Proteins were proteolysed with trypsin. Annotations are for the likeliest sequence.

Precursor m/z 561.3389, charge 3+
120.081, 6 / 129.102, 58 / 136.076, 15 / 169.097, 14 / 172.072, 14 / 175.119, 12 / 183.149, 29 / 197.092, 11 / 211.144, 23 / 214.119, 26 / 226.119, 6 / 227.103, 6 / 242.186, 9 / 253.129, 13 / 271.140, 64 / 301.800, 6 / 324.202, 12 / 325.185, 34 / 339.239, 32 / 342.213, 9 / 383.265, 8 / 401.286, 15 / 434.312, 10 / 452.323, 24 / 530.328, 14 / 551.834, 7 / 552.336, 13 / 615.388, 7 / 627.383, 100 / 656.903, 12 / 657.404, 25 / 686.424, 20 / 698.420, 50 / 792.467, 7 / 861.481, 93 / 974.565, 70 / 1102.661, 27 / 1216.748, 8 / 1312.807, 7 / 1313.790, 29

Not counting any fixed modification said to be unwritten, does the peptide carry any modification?
No, nothing to report.

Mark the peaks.
175.119 = y1 | 401.286 = y3 | 530.328 = y4 | 627.383 = y5 | 698.420 = y6 | 861.481 = y7 | 974.565 = y8 | 1102.661 = y9 | 551.834 = y9 2+ | 1312.807 = y11 | 656.903 = y11 2+ | 214.119 = b2 | 271.140 = b3 | 197.092 = b2-NH3 | 253.129 = b3-H2O | 169.097 = internal AP | 172.072 = internal NG | 183.149 = internal PL-CO | 211.144 = internal PL | 227.103 = internal PE | 242.186 = internal LK | 339.239 = internal PLK | 452.323 = internal PLKL | 615.388 = internal PLKLY | 686.424 = internal PLKLYA | 136.076 = imm. Y

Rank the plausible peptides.
VNGVPLKLYAPEILR
Conf.: 99%
Close rivals: none

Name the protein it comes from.
40S ribosomal protein S16 (SMACR_04917, A0A8S8ZN42), residues 30 to 44.